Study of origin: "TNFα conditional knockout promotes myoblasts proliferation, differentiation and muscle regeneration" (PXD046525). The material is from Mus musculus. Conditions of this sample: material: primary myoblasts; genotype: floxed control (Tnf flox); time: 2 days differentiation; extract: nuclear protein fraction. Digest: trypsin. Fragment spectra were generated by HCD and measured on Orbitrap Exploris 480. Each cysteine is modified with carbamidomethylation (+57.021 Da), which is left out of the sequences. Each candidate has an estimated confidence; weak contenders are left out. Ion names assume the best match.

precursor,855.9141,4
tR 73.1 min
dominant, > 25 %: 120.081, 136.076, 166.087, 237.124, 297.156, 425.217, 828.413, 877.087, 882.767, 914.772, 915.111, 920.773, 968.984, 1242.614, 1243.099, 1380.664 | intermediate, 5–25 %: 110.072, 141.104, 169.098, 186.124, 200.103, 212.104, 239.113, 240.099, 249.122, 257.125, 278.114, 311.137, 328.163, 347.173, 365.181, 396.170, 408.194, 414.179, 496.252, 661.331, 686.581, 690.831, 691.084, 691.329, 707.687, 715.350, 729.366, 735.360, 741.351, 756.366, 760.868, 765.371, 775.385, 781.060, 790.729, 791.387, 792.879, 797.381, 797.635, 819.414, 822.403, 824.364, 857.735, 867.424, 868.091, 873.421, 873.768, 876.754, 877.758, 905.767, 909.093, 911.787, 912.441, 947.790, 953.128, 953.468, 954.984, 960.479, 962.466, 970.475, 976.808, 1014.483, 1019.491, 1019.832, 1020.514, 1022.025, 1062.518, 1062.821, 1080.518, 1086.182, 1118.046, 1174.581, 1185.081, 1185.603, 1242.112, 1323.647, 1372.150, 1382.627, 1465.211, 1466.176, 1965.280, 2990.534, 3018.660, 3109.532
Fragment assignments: y1 at 166.087, y2 at 237.124, y3 at 365.181, y6 at 661.331, y7 at 775.385, y22+++ at 868.091, b3 at 414.179, b14++ at 912.441, b15++ at 968.984, b17+++ at 707.687, b19++ at 1185.081, b20++ at 1242.112, b20+++ at 828.413, b21++ at 1323.647, b21+++ at 882.767, b22++ at 1380.664, b22+++ at 920.773, b23+++ at 953.128, b24+++ at 976.808, b25+++ at 1019.491, y3-H2O at 347.173, b3-H2O at 396.170, b15-NH3++ at 960.479, b22-NH3++ at 1372.150, a2 at 249.122, internal PAQ at 297.156, internal AQQ at 328.163, internal PAQQ at 425.217, internal PAQQA at 496.252, imm(H) at 110.072, imm(F) at 120.081, imm(Y) at 136.076, b23+++ 13C at 953.468, b25+++ 13C at 1019.832, b20++ 13C at 1242.614
Peptide candidates: {"EFHLEYDKLEERPHLPSTFNYNPAQQAF": "99%"}
Theoretical neutral mass: 3419.6211 Da
Bond coverage: 14 of 27
Species: Mus musculus
Observed mass: 3419.627 Da